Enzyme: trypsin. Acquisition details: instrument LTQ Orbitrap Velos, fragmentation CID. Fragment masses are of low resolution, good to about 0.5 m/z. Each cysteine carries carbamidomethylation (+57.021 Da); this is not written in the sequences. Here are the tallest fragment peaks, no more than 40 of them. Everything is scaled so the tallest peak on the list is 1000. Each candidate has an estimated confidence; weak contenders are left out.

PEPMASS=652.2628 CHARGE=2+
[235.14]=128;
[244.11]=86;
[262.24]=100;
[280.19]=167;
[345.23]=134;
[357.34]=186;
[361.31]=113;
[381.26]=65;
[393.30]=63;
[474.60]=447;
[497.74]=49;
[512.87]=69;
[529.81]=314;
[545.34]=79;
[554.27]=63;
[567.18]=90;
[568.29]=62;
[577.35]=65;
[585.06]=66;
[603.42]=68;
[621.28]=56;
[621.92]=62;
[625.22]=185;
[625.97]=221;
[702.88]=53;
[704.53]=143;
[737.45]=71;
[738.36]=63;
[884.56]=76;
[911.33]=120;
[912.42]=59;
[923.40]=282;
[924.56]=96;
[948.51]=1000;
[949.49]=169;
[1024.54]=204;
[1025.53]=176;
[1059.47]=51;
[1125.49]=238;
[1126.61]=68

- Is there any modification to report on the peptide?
  The answer is no.

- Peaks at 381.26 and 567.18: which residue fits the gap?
  For a gap of 185.92, the match is tryptophan (W), with residue mass 186.08.

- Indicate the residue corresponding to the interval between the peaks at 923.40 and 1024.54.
  gap=101.14; residue=threonine (T); residue mass=101.05

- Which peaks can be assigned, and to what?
  b2+ (235.14), y2+ (280.19), y3+ (381.26), b4+ (393.30), b9++ (512.87), y4+ (567.18), b6+ (577.35), b7+ (737.45), y7+ (911.33), y7+ M+1 (912.42), b8+ (923.40), b8+ M+1 (924.56), b9+ (1024.54), b10+ (1125.49), b10+ M+1 (1126.61)

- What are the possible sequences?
  HPSAPSCWTTC (prob. 99%)

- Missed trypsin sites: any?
  None present.